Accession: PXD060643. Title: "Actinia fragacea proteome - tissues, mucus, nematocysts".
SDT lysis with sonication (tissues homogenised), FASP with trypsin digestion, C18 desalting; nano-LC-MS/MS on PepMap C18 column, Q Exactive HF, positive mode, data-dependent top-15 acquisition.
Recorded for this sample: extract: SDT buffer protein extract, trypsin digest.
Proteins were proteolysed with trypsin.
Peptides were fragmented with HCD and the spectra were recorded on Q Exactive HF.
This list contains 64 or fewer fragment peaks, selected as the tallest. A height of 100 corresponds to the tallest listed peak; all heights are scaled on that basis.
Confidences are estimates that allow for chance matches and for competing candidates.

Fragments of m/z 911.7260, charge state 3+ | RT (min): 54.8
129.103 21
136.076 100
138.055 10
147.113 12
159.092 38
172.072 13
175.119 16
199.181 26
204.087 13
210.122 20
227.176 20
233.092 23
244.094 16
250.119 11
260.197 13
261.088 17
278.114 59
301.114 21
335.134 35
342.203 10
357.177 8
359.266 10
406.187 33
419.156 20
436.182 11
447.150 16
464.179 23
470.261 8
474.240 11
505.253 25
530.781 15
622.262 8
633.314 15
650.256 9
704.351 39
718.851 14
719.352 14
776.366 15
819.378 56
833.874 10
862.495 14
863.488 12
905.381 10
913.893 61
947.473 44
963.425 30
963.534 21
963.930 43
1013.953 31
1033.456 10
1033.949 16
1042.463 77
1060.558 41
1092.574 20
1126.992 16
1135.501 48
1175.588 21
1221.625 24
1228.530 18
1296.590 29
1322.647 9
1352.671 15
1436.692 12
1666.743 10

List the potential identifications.
YNGEWGTVC(cam)DDNFDIKDAQVAC(cam)R
Confidence: 99%
Other contenders: none close

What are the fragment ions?
136.076: imm(Y), 159.092: imm(W), 172.072: int(NG), 175.119: y1, 250.119: a2, 261.088: b2-NH3, 278.114: b2, 301.114: int(NGE), 335.134: b3, 406.187: y3, 436.182: a4, 447.150: b4-NH3, 464.179: b4, 474.240: y8^2+, 505.253: y4, 530.781: y9^2+, 622.262: a5, 633.314: y5, 650.256: b5, 704.351: y6, 718.851: y12^2+, 719.352: y12^2+ iso1, 776.366: y13^2+, 819.378: y7, 833.874: y14^2+, 905.381: y15-NH3^2+, 913.893: y15^2+, 947.473: y8, 963.425: y16^2+, 963.930: y16^2+ iso1, 1013.953: y17^2+, 1033.456: y18-H2O^2+, 1033.949: y18-NH3^2+, 1042.463: y18^2+, 1060.558: y9, 1126.992: y19-NH3^2+, 1135.501: y19^2+, 1175.588: y10, 1228.530: y21^2+, 1322.647: y11, 1436.692: y12, 1666.743: y14
Likely co-fragmented peptide: LLDQMEETSTDTVVLK, charge 2, m/z 911.46; its peaks: 147.113: y1, 227.176: b2, 260.197: y2, 342.203: b3, 359.266: y3, 470.261: b4, 963.534: y9, 1092.574: y10, 1221.625: y11